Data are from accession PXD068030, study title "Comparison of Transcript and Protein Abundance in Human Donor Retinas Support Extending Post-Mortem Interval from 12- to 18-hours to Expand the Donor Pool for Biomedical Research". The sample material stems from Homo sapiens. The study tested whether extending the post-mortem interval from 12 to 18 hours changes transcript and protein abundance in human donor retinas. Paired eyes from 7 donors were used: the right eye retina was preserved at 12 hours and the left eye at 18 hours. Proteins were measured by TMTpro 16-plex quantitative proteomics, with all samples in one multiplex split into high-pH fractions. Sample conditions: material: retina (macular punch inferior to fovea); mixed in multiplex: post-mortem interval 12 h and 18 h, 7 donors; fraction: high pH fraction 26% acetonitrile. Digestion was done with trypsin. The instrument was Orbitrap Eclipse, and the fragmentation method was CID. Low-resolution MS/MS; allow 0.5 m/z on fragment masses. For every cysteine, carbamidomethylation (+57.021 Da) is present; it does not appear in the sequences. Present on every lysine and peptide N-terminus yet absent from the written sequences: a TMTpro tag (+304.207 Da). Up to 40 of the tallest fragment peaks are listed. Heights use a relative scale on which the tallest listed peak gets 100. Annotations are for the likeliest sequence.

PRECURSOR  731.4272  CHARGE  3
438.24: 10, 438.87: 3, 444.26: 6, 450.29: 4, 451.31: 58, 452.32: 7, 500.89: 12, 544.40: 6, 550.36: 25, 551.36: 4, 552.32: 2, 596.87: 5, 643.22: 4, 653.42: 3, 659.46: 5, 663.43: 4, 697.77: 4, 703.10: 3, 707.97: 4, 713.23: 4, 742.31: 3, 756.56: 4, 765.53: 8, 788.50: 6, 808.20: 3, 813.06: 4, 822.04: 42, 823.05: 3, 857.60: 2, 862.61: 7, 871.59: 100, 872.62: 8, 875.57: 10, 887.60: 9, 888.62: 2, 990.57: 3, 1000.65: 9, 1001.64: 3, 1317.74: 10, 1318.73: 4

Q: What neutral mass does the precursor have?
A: 2191.260 Da. Working: subtract the proton mass 1.00728 from the m/z, then multiply by 3.

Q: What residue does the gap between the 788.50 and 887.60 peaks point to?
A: The residue mass of valine (V) is 99.07, which matches the gap of 99.10.

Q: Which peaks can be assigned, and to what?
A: y1 +K = 451.31, y2 +V = 550.36, y3 +L = 663.43, y5 +PD = 875.57, y5²⁺ = 438.24, y6 +D = 990.57, y8²⁺ +SD = 596.87, y9²⁺ +L = 653.42, y10²⁺ +V = 703.10, b4 = 659.46, b5 +E = 788.50, b6 +V = 887.60, b7 +L = 1000.65, b7²⁺ = 500.89, b10 +SDD = 1317.74, b11²⁺ +P = 707.97, b12²⁺ +D = 765.53, b13²⁺ +L = 822.04, b14²⁺ +V = 871.59, y5-H2O = 857.60, b12-H2O²⁺ = 756.56, b13-H2O²⁺ = 813.06, b14-H2O²⁺ = 862.61, y1 M+1 = 452.32, y2 M+1 = 551.36, b6 M+1 = 888.62, b7 M+1 = 1001.64, b10 M+1 = 1318.73

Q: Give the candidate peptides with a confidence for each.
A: LAGLEVLSDDPDLVK (99%)

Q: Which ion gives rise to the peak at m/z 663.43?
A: The peak at m/z 663.43 is the ion y3, which here means the last 3 residues (LVK), charge 1+.

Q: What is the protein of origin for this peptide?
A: Tudor domain-containing protein 7 (TDRD7, Q8NHU6), residues 579 to 593.

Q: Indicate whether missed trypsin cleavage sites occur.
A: The peptide contains none.

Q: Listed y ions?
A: y1, y2, y3, y5, y6, y8, y9 and y10.